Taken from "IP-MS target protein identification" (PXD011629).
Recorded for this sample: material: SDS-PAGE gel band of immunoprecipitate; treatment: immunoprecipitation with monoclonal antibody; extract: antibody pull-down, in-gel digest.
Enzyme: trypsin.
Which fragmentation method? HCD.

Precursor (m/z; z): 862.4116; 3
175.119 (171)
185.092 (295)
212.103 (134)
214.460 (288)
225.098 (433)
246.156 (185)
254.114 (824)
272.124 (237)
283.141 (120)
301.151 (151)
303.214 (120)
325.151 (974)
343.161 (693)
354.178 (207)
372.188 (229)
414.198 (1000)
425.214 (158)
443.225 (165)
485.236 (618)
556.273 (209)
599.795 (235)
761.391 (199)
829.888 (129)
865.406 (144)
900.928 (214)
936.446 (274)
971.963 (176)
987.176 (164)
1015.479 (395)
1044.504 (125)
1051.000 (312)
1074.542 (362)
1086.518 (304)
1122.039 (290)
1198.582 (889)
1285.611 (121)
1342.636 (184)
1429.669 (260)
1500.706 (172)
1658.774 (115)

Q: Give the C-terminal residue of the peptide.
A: R (arginine).

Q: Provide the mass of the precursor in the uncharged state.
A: Take the m/z, subtract 1.00728, multiply what remains by 3, and you get 2584.213 Da.

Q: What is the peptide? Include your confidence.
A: [Acetyl]-AASAAAASAAAASAASGSPGPGEGSAGGEKR - 0.99

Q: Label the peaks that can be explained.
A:
414.20: b5
325.15: b4-H2O
1198.58: y13
254.11: b3-H2O
343.16: b4
485.24: b6
1015.48: y24(2+)
1051.00: y25(2+)
1086.52: y26(2+)
185.09: b2
1122.04: y27(2+)
936.45: y22(2+)
1429.67: y16
272.12: b3
599.80: y13(2+)
372.19: int(GGEK)
900.93: y21(2+)
556.27: b7
761.39: y8
1342.64: y15
971.96: y23(2+)
1500.71: y17
175.12: y1
301.15: int(ASAA)
865.41: y20(2+)
212.10: int(GPG)
829.89: y19(2+)
1044.50: y11
1285.61: y14
303.21: y2
1658.77: y19

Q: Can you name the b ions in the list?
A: b2, b3, b4, b5, b6 and b7.

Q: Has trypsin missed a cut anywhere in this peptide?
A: The peptide has 1, after K30.